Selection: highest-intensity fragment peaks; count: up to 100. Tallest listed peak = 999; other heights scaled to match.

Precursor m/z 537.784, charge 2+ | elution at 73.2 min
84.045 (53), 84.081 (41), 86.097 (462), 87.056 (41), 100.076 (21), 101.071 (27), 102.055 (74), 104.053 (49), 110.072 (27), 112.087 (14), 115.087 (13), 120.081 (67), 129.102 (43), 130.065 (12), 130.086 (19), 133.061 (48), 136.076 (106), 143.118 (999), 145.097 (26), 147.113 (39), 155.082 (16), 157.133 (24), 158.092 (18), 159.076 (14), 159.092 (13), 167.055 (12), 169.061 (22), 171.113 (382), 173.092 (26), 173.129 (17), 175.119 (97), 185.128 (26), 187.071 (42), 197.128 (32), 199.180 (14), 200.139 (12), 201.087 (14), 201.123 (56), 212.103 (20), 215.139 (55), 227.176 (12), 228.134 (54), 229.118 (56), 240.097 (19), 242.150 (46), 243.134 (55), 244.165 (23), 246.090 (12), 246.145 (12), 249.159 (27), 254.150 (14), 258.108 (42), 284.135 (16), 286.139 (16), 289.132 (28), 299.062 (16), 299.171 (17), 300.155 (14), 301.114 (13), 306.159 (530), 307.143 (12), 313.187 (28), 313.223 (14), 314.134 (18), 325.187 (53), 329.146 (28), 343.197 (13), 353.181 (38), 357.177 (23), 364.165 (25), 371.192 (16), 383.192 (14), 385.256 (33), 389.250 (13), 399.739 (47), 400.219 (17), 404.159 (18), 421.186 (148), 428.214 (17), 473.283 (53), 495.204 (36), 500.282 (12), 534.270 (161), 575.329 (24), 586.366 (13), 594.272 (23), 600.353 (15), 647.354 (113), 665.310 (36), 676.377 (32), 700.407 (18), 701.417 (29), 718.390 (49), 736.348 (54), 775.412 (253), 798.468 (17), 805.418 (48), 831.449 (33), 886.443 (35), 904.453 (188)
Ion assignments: 84.045 -> imm E-H2O | 86.097 -> imm L/I | 102.055 -> imm E | 104.053 -> imm M | 112.087 -> imm R-NH3 | 143.118 -> a2 | 157.133 -> int. AL-CO | 158.092 -> y1-NH3 | 159.076 -> int. EG-CO | 169.061 -> int. EG-H2O | 171.113 -> b2 | 175.119 -> y1 | 185.128 -> int. AL | 187.071 -> int. EG | 199.180 -> int. LL-CO | 201.123 -> int. VE-CO | 227.176 -> int. LL | 229.118 -> int. VE | 240.097 -> int. EGA-H2O | 242.150 -> int. GAL | 258.108 -> int. EGA | 286.139 -> int. VEG | 289.132 -> y2-NH3 | 300.155 -> b3 | 306.159 -> y2 | 357.177 -> b4 | 371.192 -> int. EGAL | 400.219 -> a5 | 404.159 -> y3-NH3 | 421.186 -> y3 | 428.214 -> b5 | 534.270 -> y4 | 647.354 -> y5 | 718.390 -> y6 | 775.412 -> y7 | 886.443 -> y8-H2O | 904.453 -> y8
Match: AVEGALLDMR [0.99]
Chemical formula: C45H79N13O15S
Calculated monoisotopic mass: 1073.5539 Da
Bonds covered: 8 of 9
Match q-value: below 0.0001
Precursor neutral mass: 1073.553 Da
Probable second peptide in the scan: LEMNLGLQR (2+), giving 243.134 -> b2 | 473.283 -> y4 | 586.366 -> y5 | 700.407 -> y6 | 831.449 -> y7

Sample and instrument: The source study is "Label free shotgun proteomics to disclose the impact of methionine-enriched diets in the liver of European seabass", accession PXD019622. Sampled organism(s): Dicentrarchus labrax. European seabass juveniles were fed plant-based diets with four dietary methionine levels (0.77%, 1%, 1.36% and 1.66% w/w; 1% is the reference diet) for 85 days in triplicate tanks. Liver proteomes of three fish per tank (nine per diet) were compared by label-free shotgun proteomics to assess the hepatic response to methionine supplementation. The sample: material: liver; time: 85 days of feeding. Digest: trypsin. Data acquired on Q Exactive.